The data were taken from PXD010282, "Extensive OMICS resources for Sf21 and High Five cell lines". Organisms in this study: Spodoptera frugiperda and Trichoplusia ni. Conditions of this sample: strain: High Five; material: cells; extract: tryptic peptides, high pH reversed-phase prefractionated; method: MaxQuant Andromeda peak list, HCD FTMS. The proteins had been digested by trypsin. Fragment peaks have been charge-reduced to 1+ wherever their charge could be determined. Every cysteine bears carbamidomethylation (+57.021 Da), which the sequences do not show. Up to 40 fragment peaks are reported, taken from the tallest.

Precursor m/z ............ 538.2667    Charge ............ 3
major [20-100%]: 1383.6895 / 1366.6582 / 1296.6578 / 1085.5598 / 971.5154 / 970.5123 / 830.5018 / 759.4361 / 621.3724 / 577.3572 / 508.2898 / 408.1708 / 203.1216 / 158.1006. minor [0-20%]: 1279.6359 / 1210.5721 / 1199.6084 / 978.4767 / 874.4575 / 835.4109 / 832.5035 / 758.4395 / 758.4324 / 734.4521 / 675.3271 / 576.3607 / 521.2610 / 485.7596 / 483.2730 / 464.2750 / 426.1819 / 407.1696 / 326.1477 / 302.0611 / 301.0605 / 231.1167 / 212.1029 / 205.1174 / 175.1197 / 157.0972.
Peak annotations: 175.1197 = y1 | 508.2898 = y4 | 621.3724 = y5 | 758.4324 = y6 | 970.5123 = y8 | 485.7596 = y8++ | 231.1167 = b2 | 675.3271 = b12-H2O++ | 203.1216 = a2 | 326.1477 = PNN internal
Candidates:
1. MVSPNNPDHLYVAR	90%
Modifications: none; Chemical formula: C70H109N21O21S; Error: -2.8 ppm; Measured neutral mass: 1611.778 Da